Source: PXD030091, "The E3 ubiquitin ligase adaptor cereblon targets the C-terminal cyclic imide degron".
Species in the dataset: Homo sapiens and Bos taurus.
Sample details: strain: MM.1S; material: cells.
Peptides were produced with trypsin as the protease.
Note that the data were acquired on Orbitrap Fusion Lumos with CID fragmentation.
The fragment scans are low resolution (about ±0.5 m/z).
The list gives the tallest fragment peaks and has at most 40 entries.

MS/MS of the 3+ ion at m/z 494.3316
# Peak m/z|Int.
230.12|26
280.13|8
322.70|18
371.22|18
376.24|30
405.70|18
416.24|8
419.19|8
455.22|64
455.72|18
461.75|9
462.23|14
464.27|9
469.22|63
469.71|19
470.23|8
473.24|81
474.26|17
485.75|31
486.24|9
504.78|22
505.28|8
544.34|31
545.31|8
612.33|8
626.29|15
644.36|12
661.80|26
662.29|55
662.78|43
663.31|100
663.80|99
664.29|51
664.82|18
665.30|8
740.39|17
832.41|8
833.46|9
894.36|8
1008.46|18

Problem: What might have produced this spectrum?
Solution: [TMT6plex]-K[TMT6plex]GPPVAPK[TMT6plex] (almost certain, 99%)

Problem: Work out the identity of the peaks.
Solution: y(2) 473.24, y(2)-H2O 455.22, b(5) 2+ 469.22, y(3) 544.34, y(1) 376.24, b(6) 2+ 504.78, b(6) 1008.46, b(3) 2+ or y(5) 2+ 371.22, b(2) 2+ or y(4) 2+ 322.70, y(5) 740.39, y(2) iso1 474.26, y(4)-NH3 or b(2)-H2O 626.29, b(2) 644.36, y(7) 894.36, y(3) iso1 545.31, y(6) 2+ 419.19